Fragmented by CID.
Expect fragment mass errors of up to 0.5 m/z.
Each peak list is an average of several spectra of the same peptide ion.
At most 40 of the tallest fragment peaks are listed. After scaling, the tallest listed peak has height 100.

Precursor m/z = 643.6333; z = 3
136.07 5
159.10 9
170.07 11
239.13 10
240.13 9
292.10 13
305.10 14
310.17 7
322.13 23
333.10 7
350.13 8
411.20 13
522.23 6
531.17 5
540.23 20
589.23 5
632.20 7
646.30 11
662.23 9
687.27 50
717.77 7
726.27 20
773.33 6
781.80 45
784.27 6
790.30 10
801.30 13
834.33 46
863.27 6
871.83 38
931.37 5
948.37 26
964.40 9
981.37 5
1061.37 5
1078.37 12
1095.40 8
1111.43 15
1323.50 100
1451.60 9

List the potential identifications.
#1 WYQKPDYNFFETYK: almost certain

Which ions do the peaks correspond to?
310.17 y2, 411.20 y3, 540.23 y4, 687.27 y5, 834.33 y6, 948.37 y7, 1111.43 y8, 1323.50 y10, 662.23 y10++, 1451.60 y11, 726.27 y11++, 871.83 y13++, 350.13 b2, 981.37 b7, 1095.40 b8, 292.10 y2-H2O, 522.23 y4-H2O, 931.37 y7-NH3, 333.10 b2-NH3, 589.23 b4-NH3, 964.40 b7-NH3, 1078.37 b8-NH3, 322.13 a2, 781.80 y12-H2O++ or y12-NH3++, 790.30 y12++ or a6, 801.30 b6-NH3 or b12-H2O++, 136.07 Y immonium, 159.10 W immonium

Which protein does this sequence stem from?
Beta-galactoside alpha-2,6-sialyltransferase 1 (St6gal1, P13721), residues 266 to 279.

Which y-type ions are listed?
y2, y3, y4, y5, y6, y7, y8, y10, y11 and y13.